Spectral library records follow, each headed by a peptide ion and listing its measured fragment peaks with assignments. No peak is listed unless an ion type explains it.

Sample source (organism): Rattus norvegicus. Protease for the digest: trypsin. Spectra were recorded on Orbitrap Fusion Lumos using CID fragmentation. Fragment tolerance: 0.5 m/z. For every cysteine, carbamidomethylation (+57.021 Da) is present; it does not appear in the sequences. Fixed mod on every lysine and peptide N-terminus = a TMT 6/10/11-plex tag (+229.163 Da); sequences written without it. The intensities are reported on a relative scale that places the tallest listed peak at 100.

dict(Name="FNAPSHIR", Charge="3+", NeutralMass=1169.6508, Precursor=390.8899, ions={
    175.1: (2.35, "y1"),
    213.1: (4.84, "y3++"),
    288.2: (5.15, "y2"),
    305.3: (34.35, "y5++"),
    340.8: (15.59, "y6++"),
    385.0: (100.00, "p-H2O+++"),
    425.3: (8.95, "y3"),
    426.2: (1.73, "y3 isotope"),
    491.2: (26.76, "b2"),
    492.2: (3.29, "b2 isotope"),
    512.3: (15.65, "y4"),
    513.3: (2.37, "y4 isotope"),
    534.2: (2.85, "a3"),
    562.3: (31.37, "b3"),
    563.3: (4.47, "b3 isotope"),
    609.3: (22.44, "y5"),
    610.3: (4.27, "y5 isotope")
})
How sure: very high, 99%

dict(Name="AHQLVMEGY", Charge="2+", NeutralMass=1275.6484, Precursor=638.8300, ions={
    182.1: (3.25, "y1"),
    340.2: (13.57, "b4++"),
    350.2: (6.41, "y3-H2O"),
    368.2: (7.76, "y3"),
    389.8: (35.62, "b5++"),
    438.2: (7.30, "b2"),
    455.3: (20.61, "b6++"),
    499.3: (20.42, "y4"),
    519.8: (100.00, "b7++"),
    548.3: (68.02, "b3-H2O or b8++"),
    566.2: (5.99, "b3"),
    598.2: (9.17, "y5"),
    629.8: (37.08, "p-H2O++"),
    679.3: (20.91, "b4"),
    778.5: (64.06, "b5"),
    839.3: (6.24, "y7"),
    909.5: (33.13, "b6")
})
How sure: very high, 99%

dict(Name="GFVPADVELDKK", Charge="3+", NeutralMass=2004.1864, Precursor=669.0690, ions={
    367.2: (70.12, "y2++"),
    376.3: (17.11, "y1"),
    434.3: (12.63, "b2"),
    505.3: (10.95, "a3"),
    533.3: (30.25, "b3"),
    534.3: (5.77, "b3 isotope"),
    546.0: (8.80, "y5++"),
    595.5: (100.00, "y6++"),
    637.0: (20.76, "b10++"),
    653.4: (29.69, "y7++"),
    663.1: (8.59, "p-H2O+++"),
    728.0: (5.61, "y9-H2O++"),
    733.6: (12.15, "y2"),
    737.1: (54.69, "y9++"),
    786.5: (13.17, "y10++"),
    798.5: (9.99, "b6-H2O"),
    815.4: (16.85, "b11++"),
    816.4: (55.57, "b6"),
    817.5: (7.07, "b6 isotope"),
    848.5: (9.96, "y3"),
    915.8: (16.96, "b7"),
    916.8: (8.67, "b7 isotope"),
    1044.6: (9.93, "b8"),
    1272.7: (23.51, "b10"),
    1273.7: (8.91, "b10 isotope")
})
How sure: very high, 99%

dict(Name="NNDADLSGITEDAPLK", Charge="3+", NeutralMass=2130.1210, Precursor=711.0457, ions={
    376.3: (11.55, "y1"),
    565.4: (25.17, "b9++"),
    586.4: (100.00, "y3"),
    587.3: (11.65, "y3 isotope"),
    615.9: (14.69, "b10++"),
    627.4: (5.53, "b4-NH3"),
    644.3: (6.74, "b4"),
    657.5: (9.52, "y4"),
    671.3: (21.29, "b11-H2O++"),
    680.4: (6.79, "b11++"),
    728.8: (12.33, "b12-H2O++"),
    737.8: (9.94, "b12++"),
    764.6: (11.52, "b13-H2O++"),
    772.5: (17.71, "y5"),
    773.4: (88.23, "b13++"),
    822.0: (4.13, "b14++"),
    872.4: (12.88, "b6"),
    901.4: (5.72, "y6"),
    959.6: (4.38, "b7"),
    1002.6: (9.14, "y7"),
    1016.5: (8.54, "b8"),
    1129.6: (25.51, "b9"),
    1130.7: (5.30, "b9 isotope")
})
How sure: very high, 99%